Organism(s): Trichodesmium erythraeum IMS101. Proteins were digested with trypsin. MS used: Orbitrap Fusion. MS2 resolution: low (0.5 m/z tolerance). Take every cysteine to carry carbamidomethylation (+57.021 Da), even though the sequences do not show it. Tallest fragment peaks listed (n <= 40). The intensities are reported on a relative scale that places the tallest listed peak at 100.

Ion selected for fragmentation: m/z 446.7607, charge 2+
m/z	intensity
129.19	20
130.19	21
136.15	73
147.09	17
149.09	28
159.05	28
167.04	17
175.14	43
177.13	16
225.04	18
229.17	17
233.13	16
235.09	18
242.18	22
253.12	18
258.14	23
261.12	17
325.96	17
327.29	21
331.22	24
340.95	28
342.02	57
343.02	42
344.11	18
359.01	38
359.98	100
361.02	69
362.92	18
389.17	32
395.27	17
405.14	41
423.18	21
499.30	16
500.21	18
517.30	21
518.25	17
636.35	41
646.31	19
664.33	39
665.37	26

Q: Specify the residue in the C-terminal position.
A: It is proline (P).

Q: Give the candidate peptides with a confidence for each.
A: KLTSSFLP - near certain, 98%

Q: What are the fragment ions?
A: 664.33 (b6) | 389.17 (b7^2) | 242.18 (b2) | 517.30 (b5) | 646.31 (b6-H2O) | 225.04 (b2-NH3) | 500.21 (b5-NH3) | 229.17 (y2) | 499.30 (b5-H2O)

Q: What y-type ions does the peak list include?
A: y2.